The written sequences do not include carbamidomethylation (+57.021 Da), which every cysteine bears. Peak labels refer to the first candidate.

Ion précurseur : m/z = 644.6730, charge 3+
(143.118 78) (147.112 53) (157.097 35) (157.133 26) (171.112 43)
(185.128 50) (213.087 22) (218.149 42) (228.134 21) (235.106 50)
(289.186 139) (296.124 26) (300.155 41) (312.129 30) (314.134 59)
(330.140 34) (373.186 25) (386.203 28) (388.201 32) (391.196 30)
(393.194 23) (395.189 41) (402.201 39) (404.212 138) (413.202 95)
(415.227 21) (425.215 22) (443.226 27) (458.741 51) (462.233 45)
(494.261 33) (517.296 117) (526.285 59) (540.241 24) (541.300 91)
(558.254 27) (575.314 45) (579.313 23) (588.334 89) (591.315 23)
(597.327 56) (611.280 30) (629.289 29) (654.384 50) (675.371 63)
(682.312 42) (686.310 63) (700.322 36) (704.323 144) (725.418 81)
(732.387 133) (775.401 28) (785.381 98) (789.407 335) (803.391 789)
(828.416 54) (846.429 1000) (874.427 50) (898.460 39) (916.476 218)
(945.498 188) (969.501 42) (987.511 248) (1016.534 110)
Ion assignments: 147.112 is y1 +K, 218.149 is y2 +A, 289.186 is y3 +A, 404.212 is y4 +D, 517.296 is y5 +L, 588.334 is y6 +A, 675.371 is y7 +S, 732.387 is y8 +G, 789.407 is y9 +G, 846.429 is y10 +G, 945.498 is y11 +V, 1016.534 is y12 +A, 391.196 is b3 +DFK, 704.323 is b6 +PDT, 803.391 is b7 +V, 402.201 is b7++, 916.476 is b8 +I, 458.741 is b8++, 987.511 is b9 +A, 494.261 is b9++, 386.203 is y4-H2O, 828.416 is y10-H2O, 373.186 is b3-H2O, 686.310 is b6-H2O, 785.381 is b7-H2O, 393.194 is b7-H2O++, 898.460 is b8-H2O, 969.501 is b9-H2O, 235.106 is a2, 775.401 is a7, 143.118 is internal AV-CO, 157.097 is internal VG, 157.133 is internal IA-CO, 171.112 is internal AV, 185.128 is internal IA, 213.087 is internal PD, 228.134 is internal AVG, 296.124 is internal PDT-H2O, 300.155 is internal ALD, 314.134 is internal PDT, 413.202 is internal PDTV, 526.285 is internal PDTVI, 597.327 is internal PDTVIA
Proposed sequence: DFKPDTVIAVGGGSALDAAK [firm, 99%]
Modifications: none
Formula: C85H138N22O29
Calculated monoisotopic mass: 1931.0000 Da
Mass error: -1.5 ppm
Backbone bonds with an ion: 15 of 19
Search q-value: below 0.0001
Protein: Aldehyde-alcohol dehydrogenase (adhE, A0AAX1K2M4)
Location: 545-564
Taxon: Streptococcus mutans

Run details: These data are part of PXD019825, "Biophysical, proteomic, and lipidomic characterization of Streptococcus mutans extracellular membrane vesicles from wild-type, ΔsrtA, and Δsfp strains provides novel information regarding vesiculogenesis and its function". The sample derives from Streptococcus mutans serotype C. Recorded for this sample: material: cytoplasmic membrane; medium: Terleckyj defined medium; genotype: srtA deletion. Digestion enzyme: trypsin. Recorded on Q Exactive HF.